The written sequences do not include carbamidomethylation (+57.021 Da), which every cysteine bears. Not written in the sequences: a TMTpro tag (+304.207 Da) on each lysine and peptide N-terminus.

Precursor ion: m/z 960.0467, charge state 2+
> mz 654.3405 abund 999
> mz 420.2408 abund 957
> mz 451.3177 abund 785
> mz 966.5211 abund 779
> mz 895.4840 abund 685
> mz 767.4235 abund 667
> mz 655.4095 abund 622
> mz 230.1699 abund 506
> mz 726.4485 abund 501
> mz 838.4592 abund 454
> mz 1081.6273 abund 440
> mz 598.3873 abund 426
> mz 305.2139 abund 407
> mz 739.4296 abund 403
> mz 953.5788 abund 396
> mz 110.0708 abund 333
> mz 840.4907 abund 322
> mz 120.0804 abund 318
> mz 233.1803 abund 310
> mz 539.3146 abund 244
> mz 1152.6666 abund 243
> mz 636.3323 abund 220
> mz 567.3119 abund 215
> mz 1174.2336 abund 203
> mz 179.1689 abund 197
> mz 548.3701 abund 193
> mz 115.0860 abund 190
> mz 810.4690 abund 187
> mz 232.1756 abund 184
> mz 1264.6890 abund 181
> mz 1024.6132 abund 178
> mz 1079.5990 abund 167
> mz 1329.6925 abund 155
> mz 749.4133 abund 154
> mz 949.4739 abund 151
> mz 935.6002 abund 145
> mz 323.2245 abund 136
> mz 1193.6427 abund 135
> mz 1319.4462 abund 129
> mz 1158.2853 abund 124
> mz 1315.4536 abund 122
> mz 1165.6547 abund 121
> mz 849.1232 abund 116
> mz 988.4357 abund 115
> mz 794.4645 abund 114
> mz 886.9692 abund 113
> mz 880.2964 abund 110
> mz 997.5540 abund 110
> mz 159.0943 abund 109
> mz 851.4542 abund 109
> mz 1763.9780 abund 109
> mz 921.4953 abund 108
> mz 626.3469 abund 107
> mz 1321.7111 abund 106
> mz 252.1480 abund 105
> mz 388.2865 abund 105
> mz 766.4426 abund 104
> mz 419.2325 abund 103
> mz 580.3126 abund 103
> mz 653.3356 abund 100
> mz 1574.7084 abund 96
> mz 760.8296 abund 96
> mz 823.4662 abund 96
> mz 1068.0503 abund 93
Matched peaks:
451.3177 y1 +K
598.3873 y2 +F
655.4095 y3 +G
726.4485 y4 +A
840.4907 y5 +N
953.5788 y6 +L
1024.6132 y7 +A
1081.6273 y8 +G
1152.6666 y9 +A
420.2408 b1 +D
567.3119 b2 +F
654.3405 b3 +S
767.4235 b4 +L
838.4592 b5 +A
895.4840 b6 +G
966.5211 b7 +A
1079.5990 b8 +L
1193.6427 b9 +N
1264.6890 b10 +A
1321.7111 b11 +G
823.4662 y5-NH3
636.3323 b3-H2O
749.4133 b4-H2O
539.3146 a2
626.3469 a3
739.4296 a4
810.4690 a5
1165.6547 a9
120.0804 F immonium
305.2139 whole tag
Suggested sequence: DFSLAGALNAGFK
Probability correct: 0.99
Modifications: only the fixed ones
Formula: C76[13C]14H141N17[15N]4O24
Precursor error: -1.1 ppm
Bonds covered: 12 of 12
From protein: Glial fibrillary acidic protein (GFAP, P14136)
Residues: 51-63
Cleavage: one end was not made by the enzyme

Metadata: Source species: Homo sapiens. Sample conditions: run type: fraction series; material: spinal cord tissue; extract: high-pH reversed-phase peptide fraction; fraction: 24. Enzyme: trypsin. Data were collected with HCD fragmentation on Orbitrap Astral.